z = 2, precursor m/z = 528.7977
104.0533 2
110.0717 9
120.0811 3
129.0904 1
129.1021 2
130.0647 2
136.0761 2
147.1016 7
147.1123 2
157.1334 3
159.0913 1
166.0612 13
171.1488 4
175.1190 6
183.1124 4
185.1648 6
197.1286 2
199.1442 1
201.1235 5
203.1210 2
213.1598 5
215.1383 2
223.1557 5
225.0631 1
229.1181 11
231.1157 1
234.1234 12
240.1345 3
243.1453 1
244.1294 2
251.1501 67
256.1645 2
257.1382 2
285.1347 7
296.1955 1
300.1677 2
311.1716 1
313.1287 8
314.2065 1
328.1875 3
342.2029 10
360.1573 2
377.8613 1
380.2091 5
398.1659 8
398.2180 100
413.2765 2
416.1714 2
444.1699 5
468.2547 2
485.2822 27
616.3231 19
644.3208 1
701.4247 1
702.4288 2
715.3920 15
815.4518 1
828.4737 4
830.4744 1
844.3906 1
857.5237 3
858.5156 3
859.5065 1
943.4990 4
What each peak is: 175.12 y1 +R, 485.28 y5, 243.15 y5++, 616.32 y6 +M, 715.39 y7 +V, 828.47 y8 +I, 943.50 y9 +D, 229.12 b2 +LD, 342.20 b3 +I, 300.17 y3-NH3, 468.25 y5-NH3, 201.12 a2, 314.21 a3, 240.13 internal PAA, 311.17 internal PAAA, 328.19 internal DIV, 104.05 Imm-M
Best match: LDIVMPAAAR
Certainty: very strong, 99%
Mods: none
Mass error: +1.0 ppm
Matched intensity: 27%
Bond coverage: 6 of 9
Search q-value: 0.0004
From protein: 1,3-beta-glucan synthase (CHLRE_13g574900v5, A0A2K3CZX6)
Location: 3359-3368
Order not fixed by the main ion series: P6-A9

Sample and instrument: Sample organism: Chlamydomonas reinhardtii. Sample details: strain: 21gr (CC-1690, mt+); genotype: wild type; material: cilia. Digestion of the proteins employed trypsin. Acquisition details: instrument Q Exactive HF, fragmentation HCD.